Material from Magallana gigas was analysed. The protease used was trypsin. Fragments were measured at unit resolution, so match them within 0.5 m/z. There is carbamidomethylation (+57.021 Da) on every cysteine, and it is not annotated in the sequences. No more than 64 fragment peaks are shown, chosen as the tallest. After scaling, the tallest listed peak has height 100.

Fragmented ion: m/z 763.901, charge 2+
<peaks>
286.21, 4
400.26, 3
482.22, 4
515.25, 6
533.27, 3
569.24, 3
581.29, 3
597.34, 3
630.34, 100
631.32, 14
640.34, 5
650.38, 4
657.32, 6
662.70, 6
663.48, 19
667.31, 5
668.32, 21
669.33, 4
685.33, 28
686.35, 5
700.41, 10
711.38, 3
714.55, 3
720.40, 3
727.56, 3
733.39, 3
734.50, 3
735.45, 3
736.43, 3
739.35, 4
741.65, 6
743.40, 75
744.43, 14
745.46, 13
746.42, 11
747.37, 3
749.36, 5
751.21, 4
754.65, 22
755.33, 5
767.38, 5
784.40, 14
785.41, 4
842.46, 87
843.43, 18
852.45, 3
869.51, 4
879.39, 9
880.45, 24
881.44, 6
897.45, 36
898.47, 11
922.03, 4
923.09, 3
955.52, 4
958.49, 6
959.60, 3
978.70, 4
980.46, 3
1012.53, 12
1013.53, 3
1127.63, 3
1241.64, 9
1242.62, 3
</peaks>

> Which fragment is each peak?
533.27 = y4, 630.34 = y5 +P, 743.40 = y6 +L, 842.46 = y7 +V, 955.52 = y8 +I, 1012.53 = y9 +G, 1127.63 = y10 +D, 1241.64 = y11 +N, 714.55 = y12++ +W, 286.21 = b2 +VW, 400.26 = b3 +N, 685.33 = b6 +DGI, 784.40 = b7 +V, 897.45 = b8 +L, 667.31 = b6-H2O, 668.32 = b6-NH3, 767.38 = b7-NH3, 879.39 = b8-H2O, 880.45 = b8-NH3, 657.32 = a6, 869.51 = a8, 754.65 = parent-H2O++, 631.32 = y5 13C, 669.33 = b6-NH3 13C, 686.35 = b6 13C, 744.43 = y6 13C, 785.41 = b7 13C, 843.43 = y7 13C, 881.44 = b8-NH3 13C, 898.47 = b8 13C, 1013.53 = y9 13C, 1242.62 = y11 13C

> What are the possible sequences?
VWNDGIVLPQETR, probability 99%

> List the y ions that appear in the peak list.
y4, y5, y6, y7, y8, y9, y10, y11 and y12.

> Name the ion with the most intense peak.
The signal at m/z 630.34 is annotated y5: the last 5 residues (PQETR), charge 1+.

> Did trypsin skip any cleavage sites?
None were missed.

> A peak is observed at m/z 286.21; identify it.
Identity of m/z 286.21: b2 - the first 2 residues (VW), charge 1+.